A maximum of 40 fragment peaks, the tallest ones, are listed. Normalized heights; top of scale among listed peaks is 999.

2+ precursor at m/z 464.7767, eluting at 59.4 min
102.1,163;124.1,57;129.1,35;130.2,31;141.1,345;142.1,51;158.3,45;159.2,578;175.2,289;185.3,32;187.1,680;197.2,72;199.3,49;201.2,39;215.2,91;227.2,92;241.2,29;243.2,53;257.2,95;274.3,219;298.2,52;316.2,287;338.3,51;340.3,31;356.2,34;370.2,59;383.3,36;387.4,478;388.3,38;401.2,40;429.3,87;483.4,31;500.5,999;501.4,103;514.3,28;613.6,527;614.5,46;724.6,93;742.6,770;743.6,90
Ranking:
#1 GEEILLVR [very high, 99%]
Chemical formula: C41H73N11O13; Calculated monoisotopic mass: 927.5389 Da; Precursor mass error: -0.1 ppm; Intensity explained: 80%; Cleavages seen: 6 of 7; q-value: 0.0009; Protein match: MutT/nudix family protein (DR_0550, Q9RWW5); Position in protein: 93-100; Observed mass: 927.539 Da
Interpreted peaks: 159.2 [a2], 175.2 [y1], 187.1 [b2], 257.2 [y2-NH3], 274.3 [y2], 298.2 [b3-H2O], 316.2 [b3], 370.2 [y3-NH3], 387.4 [y3], 388.3 [y3 isotope], 429.3 [b4], 483.4 [y4-NH3], 500.5 [y4], 501.4 [y4 isotope], 613.6 [y5], 614.5 [y5 isotope], 724.6 [y6-H2O], 742.6 [y6], 743.6 [y6 isotope]

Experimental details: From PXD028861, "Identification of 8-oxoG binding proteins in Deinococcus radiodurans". Taxon: Deinococcus radiodurans R1 = ATCC 13939 = DSM 20539. Experimental condition: strain: R1 (ATCC 13939); material: whole-cell lysate; genotype: wild type; treatment: 8-oxoG-modified RNA bait; medium: TGY; time: harvested at OD600 0.8; extract: RNA affinity pull-down eluate. The proteins had been digested by trypsin. Fragmentation by HCD. The fragment scans are low resolution (about ±0.5 m/z).